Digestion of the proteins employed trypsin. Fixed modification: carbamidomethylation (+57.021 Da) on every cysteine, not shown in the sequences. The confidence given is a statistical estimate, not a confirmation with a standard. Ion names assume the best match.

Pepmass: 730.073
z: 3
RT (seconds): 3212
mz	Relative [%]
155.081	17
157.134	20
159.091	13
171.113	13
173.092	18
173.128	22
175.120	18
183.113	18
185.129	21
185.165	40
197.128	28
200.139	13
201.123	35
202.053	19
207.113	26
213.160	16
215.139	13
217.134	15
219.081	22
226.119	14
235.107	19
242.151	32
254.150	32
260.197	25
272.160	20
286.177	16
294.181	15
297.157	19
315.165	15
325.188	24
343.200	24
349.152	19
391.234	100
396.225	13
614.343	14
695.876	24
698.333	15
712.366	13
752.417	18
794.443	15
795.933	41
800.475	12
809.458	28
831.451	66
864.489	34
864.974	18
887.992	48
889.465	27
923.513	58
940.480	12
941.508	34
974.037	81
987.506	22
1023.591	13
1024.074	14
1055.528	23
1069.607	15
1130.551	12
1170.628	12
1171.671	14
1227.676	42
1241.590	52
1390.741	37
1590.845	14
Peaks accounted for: 974.04 (y18++), 831.45 (y15++), 923.51 (y17++), 887.99 (y16++), 1227.68 (y11), 795.93 (y14++), 1390.74 (y12), 941.51 (y8), 254.15 (internal-AVT-H2O), 242.15 (b3), 260.20 (y2), 695.88 (y12++), 325.19 (b4-H2O), 343.20 (b4), 272.16 (internal-AVT), 752.42 (y13++), 286.18 (internal-TAL), 794.44 (y7), 1069.61 (y9), 614.34 (y11++), 1590.85 (y14), 396.23 (b5-H2O)
Candidate: AAVTALASLYGTKFNYGSIIK
Reliability: almost certain
Chemical formula: C102H162N24O29
Monoisotopic mass: 2187.1940 Da
Bonds covered: 12 of 20
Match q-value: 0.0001
Organism: Homo sapiens